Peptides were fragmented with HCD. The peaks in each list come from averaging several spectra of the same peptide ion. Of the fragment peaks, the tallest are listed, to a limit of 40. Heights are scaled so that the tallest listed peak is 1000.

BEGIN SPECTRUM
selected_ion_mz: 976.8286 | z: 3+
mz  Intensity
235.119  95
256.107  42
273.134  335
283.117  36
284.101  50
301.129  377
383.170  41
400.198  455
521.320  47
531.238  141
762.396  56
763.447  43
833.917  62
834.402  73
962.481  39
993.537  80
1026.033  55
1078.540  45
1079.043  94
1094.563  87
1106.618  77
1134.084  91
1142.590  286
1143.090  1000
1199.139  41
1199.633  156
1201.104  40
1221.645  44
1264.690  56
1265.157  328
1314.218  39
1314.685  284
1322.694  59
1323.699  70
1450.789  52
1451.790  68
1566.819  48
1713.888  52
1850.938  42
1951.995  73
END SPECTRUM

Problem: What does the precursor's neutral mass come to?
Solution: 2927.464 Da, calculated as (m/z − 1.00728) × 3.

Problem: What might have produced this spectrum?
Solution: NWVMIPHVTHF(+0.98)DKTDITELEAFRK [0.99]

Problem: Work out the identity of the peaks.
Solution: 235.119 (int PH), 273.134 (a2), 283.117 (b2-18), 284.101 (b2-17), 301.129 (b2), 383.170 (b3-17), 400.198 (b3), 521.320 (y4), 531.238 (b4), 763.447 (y6), 993.537 (y8), 1026.033 (y17^2), 1078.540 (b9), 1094.563 (y18^2), 1106.618 (y9), 1134.084 (y19-18^2), 1143.090 (y19^2), 1199.633 (y20^2), 1221.645 (y10), 1265.157 (y21^2), 1314.685 (y22^2), 1322.694 (y11), 1323.699 (y11 iso1), 1450.789 (y12), 1451.790 (y12 iso1), 1713.888 (y14), 1850.938 (y15), 1951.995 (y16)

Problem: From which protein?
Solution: Dihydrolipoyllysine-residue acetyltransferase component of pyruvate dehydrogenase complex (aceF, P06959), residues 419 to 442.

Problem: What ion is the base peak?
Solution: For m/z 1143.090, the assignment is y19^2: the last 19 residues (PHVTHFDKTDITELEAFRK), charge 2+.